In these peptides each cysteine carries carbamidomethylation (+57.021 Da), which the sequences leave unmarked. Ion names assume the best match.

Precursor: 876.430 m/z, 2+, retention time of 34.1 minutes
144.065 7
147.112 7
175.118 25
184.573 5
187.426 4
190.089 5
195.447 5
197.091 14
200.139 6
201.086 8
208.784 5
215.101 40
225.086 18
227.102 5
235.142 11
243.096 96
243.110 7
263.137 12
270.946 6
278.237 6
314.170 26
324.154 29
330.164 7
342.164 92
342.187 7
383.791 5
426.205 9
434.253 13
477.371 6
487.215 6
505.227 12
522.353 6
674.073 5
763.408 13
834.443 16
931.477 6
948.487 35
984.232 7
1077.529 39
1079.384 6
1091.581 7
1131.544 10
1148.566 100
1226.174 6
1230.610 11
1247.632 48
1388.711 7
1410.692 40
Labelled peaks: 175.118 -> y1+ +R; 434.253 -> y3+ +MK; 763.408 -> y6+ +SLE; 834.443 -> y7+ +A; 948.487 -> y8+ +N; 1077.529 -> y9+ +E; 1148.566 -> y10+ +A; 1247.632 -> y11+ +V; 1410.692 -> y12+ +Y; 243.096 -> b2+ +[Acetyl]-EA; 342.164 -> b3+ +V; 505.227 -> b4+ +Y; 1131.544 -> y10-NH3+; 1230.610 -> y11-NH3+; 225.086 -> b2-H2O+; 324.154 -> b3-H2O+; 487.215 -> b4-H2O+; 144.065 -> a1+; 215.101 -> a2+; 314.170 -> a3+; 201.086 -> internal-AE; 235.142 -> internal-VY-CO; 263.137 -> internal-VY; 330.164 -> internal-SLE
Candidates, best first:
1. [Acetyl]-EAVYVAENASLEMKR	0.60

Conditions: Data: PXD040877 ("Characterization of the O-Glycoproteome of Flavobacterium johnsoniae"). Sample origin: Flavobacterium johnsoniae UW101. Experimental condition: strain: UW101; material: soluble fraction; extract: SDS-PAGE gel bands, trypsin digest. Protease for the digest: trypsin. Instrument | Orbitrap Fusion Lumos.